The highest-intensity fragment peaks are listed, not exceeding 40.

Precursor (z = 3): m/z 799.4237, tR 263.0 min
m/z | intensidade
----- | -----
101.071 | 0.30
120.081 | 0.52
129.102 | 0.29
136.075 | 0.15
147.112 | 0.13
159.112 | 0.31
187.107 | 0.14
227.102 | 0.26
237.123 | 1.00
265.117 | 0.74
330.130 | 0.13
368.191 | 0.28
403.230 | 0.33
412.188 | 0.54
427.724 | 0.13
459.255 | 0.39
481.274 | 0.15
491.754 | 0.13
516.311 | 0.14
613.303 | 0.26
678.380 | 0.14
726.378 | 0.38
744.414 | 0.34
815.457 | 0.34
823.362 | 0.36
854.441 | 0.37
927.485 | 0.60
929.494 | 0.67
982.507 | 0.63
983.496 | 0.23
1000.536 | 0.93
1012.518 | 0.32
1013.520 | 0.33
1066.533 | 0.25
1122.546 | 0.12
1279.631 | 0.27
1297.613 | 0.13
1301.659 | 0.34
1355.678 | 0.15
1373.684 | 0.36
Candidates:
#1 MPPSTVLQQIDSVANADIINAAK [firm]
Monoisotopic mass: 2395.2417 Da
Protein: Cytochrome b-c1 complex subunit 2, mitochondrial (UQCRC2, P22695)
Residues: 407-429
Observed mass: 2395.249 Da
Residues whose order the peaks leave open: M1-V6, D11-S12, D17-I18, N20-A22
Peak identities:
101.071 → immonium Q
129.102 → y1-H2O
147.112 → y1
403.230 → y4
516.311 → y5
613.303 → b6
726.378 → b7
744.414 → y7
815.457 → y8
854.441 → b8
929.494 → y9
982.507 → b9
983.496 → y10-NH3
1000.536 → y10
1279.631 → b12-H2O
1297.613 → b12
1301.659 → y13

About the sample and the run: The sample derives from Homo sapiens. Fragmentation mode: HCD.